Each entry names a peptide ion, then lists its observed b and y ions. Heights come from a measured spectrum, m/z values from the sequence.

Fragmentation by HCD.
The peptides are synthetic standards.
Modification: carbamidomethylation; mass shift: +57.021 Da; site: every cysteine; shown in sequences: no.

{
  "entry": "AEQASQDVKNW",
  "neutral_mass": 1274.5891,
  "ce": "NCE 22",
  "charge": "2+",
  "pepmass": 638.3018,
  "masses": [447.235, 538.262, 329.146, 319.140, 205.097, 876.421, 400.183, 947.458, 1071.506, 829.369, 201.087, 661.330, 536.257, 546.303, 789.389, 487.215, 957.464, 730.300, 1075.517, 602.783, 479.235, 438.714, 474.233, 395.198],
  "heights": [1.00, 0.97, 0.73, 0.66, 0.64, 0.62, 0.56, 0.49, 0.46, 0.46, 0.45, 0.34, 0.29, 0.24, 0.23, 0.20, 0.20, 0.18, 0.17, 0.10, 0.03, 0.01, 0.01, 0.01],
  "ion": ["y(3)", "y(9) 2+", "b(3)", "y(2)", "y(1)", "y(7)", "b(4)", "y(8)", "b(10)", "b(8)", "b(2)", "y(5)", "b(10) 2+", "y(4)", "y(6)", "b(5)", "b(9)", "b(7)", "y(9)", "y(10) 2+", "b(9) 2+", "y(7) 2+", "y(8) 2+", "y(6) 2+"]
}

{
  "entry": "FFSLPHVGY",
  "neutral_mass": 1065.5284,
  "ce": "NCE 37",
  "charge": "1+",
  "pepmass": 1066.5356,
  "masses": [295.144, 382.176, 475.230, 572.283, 729.372, 182.081, 338.171, 239.103],
  "heights": [1.00, 0.84, 0.64, 0.46, 0.14, 0.09, 0.07, 0.06],
  "ion": ["b(2)", "b(3)", "y(4)", "y(5)", "b(6)", "y(1)", "y(3)", "y(2)"]
}

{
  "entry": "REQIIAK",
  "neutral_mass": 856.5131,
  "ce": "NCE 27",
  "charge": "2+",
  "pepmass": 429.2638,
  "masses": [640.378, 711.415, 527.294, 218.150, 147.113, 414.210, 331.234, 320.692, 264.150, 286.151],
  "heights": [1.00, 0.86, 0.78, 0.66, 0.66, 0.19, 0.12, 0.09, 0.07, 0.02],
  "ion": ["b(5)", "b(6)", "b(4)", "y(2)", "y(1)", "b(3)", "y(3)", "b(5) 2+", "b(4) 2+", "b(2)"]
}

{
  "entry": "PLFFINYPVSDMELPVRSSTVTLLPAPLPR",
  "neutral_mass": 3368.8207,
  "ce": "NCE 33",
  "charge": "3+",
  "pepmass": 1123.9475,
  "masses": [1238.186, 358.213, 1376.739, 211.144, 505.281, 1319.717, 1039.096, 1433.281, 1506.815, 909.054, 618.365, 852.512, 895.471, 1140.125, 650.398, 732.408, 1580.349, 1189.659, 1096.609, 272.172, 482.309, 973.575, 175.119, 1351.794, 763.482, 977.614, 1636.891, 1177.730, 553.346, 754.451, 876.567],
  "heights": [1.00, 0.50, 0.46, 0.42, 0.33, 0.25, 0.24, 0.19, 0.13, 0.12, 0.10, 0.09, 0.09, 0.08, 0.07, 0.06, 0.06, 0.06, 0.03, 0.03, 0.02, 0.02, 0.02, 0.02, 0.02, 0.02, 0.01, 0.01, 0.01, 0.01, 0.01],
  "ion": ["y(23) 2+", "b(3)", "y(25) 2+", "b(2)", "b(4)", "y(24) 2+", "y(19) 2+", "y(26) 2+", "y(27) 2+", "y(17) 2+", "b(5)", "y(16) 2+", "b(7)", "y(21) 2+", "y(6)", "b(6)", "y(28) 2+", "y(22) 2+", "y(20) 2+", "y(2)", "y(4)", "y(18) 2+", "y(1)", "y(13)", "y(7)", "y(9)", "y(29) 2+", "y(11)", "y(5)", "y(14) 2+", "y(8)"]
}

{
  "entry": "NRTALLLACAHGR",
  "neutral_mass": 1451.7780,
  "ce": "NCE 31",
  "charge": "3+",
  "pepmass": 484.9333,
  "masses": [669.404, 671.304, 556.320, 600.267, 440.236, 784.388, 782.488, 369.199, 336.156, 300.637, 443.236, 853.525, 392.698, 232.140, 175.119, 335.206, 391.748, 897.472, 220.622, 185.103, 427.266, 449.240, 591.824, 278.664],
  "heights": [1.00, 0.74, 0.64, 0.58, 0.30, 0.25, 0.24, 0.20, 0.20, 0.17, 0.14, 0.13, 0.12, 0.11, 0.10, 0.09, 0.05, 0.04, 0.03, 0.03, 0.02, 0.01, 0.01, 0.01],
  "ion": ["b(6)", "y(6)", "b(5)", "y(5)", "y(4)", "y(7)", "b(7)", "y(3)", "y(6) 2+", "y(5) 2+", "b(4)", "b(8)", "y(7) 2+", "y(2)", "y(1)", "b(6) 2+", "b(7) 2+", "y(8)", "y(4) 2+", "y(3) 2+", "b(8) 2+", "y(8) 2+", "y(11) 2+", "b(5) 2+"]
}

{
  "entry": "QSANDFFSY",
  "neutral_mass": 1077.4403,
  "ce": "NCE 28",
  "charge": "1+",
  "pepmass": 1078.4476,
  "masses": [516.205, 663.273, 792.320, 810.342, 401.178, 216.098, 897.374, 416.182, 269.113, 287.135, 563.250, 678.277, 182.081],
  "heights": [1.00, 0.82, 0.66, 0.56, 0.50, 0.38, 0.34, 0.33, 0.31, 0.27, 0.16, 0.09, 0.05],
  "ion": ["b(5)", "b(6)", "y(6)", "b(7)", "b(4)", "b(2)", "b(8)", "y(3)", "y(2)", "b(3)", "y(4)", "y(5)", "y(1)"]
}

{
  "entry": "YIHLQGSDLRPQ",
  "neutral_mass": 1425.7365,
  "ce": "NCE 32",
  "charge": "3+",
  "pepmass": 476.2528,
  "masses": [513.314, 628.341, 414.214, 400.230, 244.129, 772.395, 715.373, 147.076, 527.298, 575.802, 1013.537, 712.378, 900.453, 655.356, 632.344, 914.437, 328.182, 592.315, 277.155, 257.161, 799.410, 356.692],
  "heights": [1.00, 0.82, 0.57, 0.45, 0.41, 0.39, 0.17, 0.16, 0.16, 0.13, 0.11, 0.10, 0.08, 0.08, 0.07, 0.07, 0.04, 0.03, 0.02, 0.02, 0.01, 0.01],
  "ion": ["y(4)", "y(5)", "b(3)", "y(3)", "y(2)", "y(7)", "y(6)", "y(1)", "b(4)", "y(10) 2+", "y(9)", "b(6)", "y(8)", "b(5)", "y(11) 2+", "b(8)", "b(5) 2+", "b(10) 2+", "b(2)", "y(4) 2+", "b(7)", "b(6) 2+"]
}

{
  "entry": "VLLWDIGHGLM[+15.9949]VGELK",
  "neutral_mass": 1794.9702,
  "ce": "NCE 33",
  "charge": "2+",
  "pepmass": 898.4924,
  "masses": [213.160, 326.244, 260.197, 1056.551, 147.113, 735.874, 862.470, 446.261, 627.350, 792.416, 1284.662, 999.529, 1169.635, 704.376, 545.329, 1470.741, 1407.745, 585.321, 642.834, 512.323, 692.365, 500.268, 934.515, 1104.620, 1251.655, 848.958, 1536.788, 991.536, 528.779, 805.449, 1583.825, 1350.724, 389.239, 626.331, 740.434, 797.456, 1649.872, 825.440, 768.898],
  "heights": [1.00, 0.33, 0.31, 0.28, 0.21, 0.20, 0.20, 0.19, 0.17, 0.16, 0.13, 0.11, 0.11, 0.11, 0.10, 0.08, 0.08, 0.08, 0.07, 0.07, 0.07, 0.05, 0.05, 0.05, 0.05, 0.05, 0.04, 0.03, 0.03, 0.03, 0.03, 0.03, 0.03, 0.02, 0.02, 0.01, 0.01, 0.01, 0.01],
  "ion": ["b(2)", "b(3)", "y(2)", "y(10)", "y(1)", "y(13) 2+", "y(8)", "y(4)", "b(5)", "y(14) 2+", "y(12)", "y(9)", "y(11)", "b(13) 2+", "y(5)", "y(13)", "b(13)", "y(11) 2+", "y(12) 2+", "b(4)", "y(6)", "y(9) 2+", "b(8)", "b(10)", "b(11)", "y(15) 2+", "b(14)", "b(9)", "y(10) 2+", "y(7)", "y(14)", "b(12)", "y(3)", "b(11) 2+", "b(6)", "b(7)", "b(15)", "b(15) 2+", "b(14) 2+"]
}

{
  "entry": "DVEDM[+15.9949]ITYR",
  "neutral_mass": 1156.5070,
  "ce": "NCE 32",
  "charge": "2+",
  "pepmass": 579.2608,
  "masses": [439.230, 943.419, 215.103, 814.376, 552.314, 338.182, 175.119, 699.349, 344.145, 350.178, 606.208],
  "heights": [1.00, 0.95, 0.87, 0.61, 0.55, 0.45, 0.36, 0.31, 0.08, 0.05, 0.03],
  "ion": ["y(3)", "y(7)", "b(2)", "y(6)", "y(4)", "y(2)", "y(1)", "y(5)", "b(3)", "y(5) 2+", "b(5)"]
}

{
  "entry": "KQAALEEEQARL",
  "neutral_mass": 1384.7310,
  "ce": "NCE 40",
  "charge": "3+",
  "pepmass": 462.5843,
  "masses": [487.299, 359.240, 399.235, 616.341, 512.319, 288.203, 745.384, 328.198, 641.362, 257.161, 132.102, 874.427, 770.404, 514.256, 244.153, 899.447],
  "heights": [1.00, 0.79, 0.70, 0.61, 0.55, 0.44, 0.36, 0.24, 0.21, 0.18, 0.12, 0.07, 0.06, 0.02, 0.01, 0.01],
  "ion": ["y(4)", "y(3)", "b(4)", "y(5)", "b(5)", "y(2)", "y(6)", "b(3)", "b(6)", "b(2)", "y(1)", "y(7)", "b(7)", "b(9) 2+", "y(4) 2+", "b(8)"]
}

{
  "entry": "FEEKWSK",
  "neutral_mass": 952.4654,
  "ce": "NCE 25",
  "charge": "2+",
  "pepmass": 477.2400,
  "masses": [677.362, 277.118, 806.404, 420.224, 548.319, 147.113, 234.145, 403.706, 406.161, 720.335, 339.184, 534.256],
  "heights": [1.00, 0.55, 0.40, 0.19, 0.18, 0.14, 0.12, 0.11, 0.09, 0.07, 0.06, 0.05],
  "ion": ["y(5)", "b(2)", "y(6)", "y(3)", "y(4)", "y(1)", "y(2)", "y(6) 2+", "b(3)", "b(5)", "y(5) 2+", "b(4)"]
}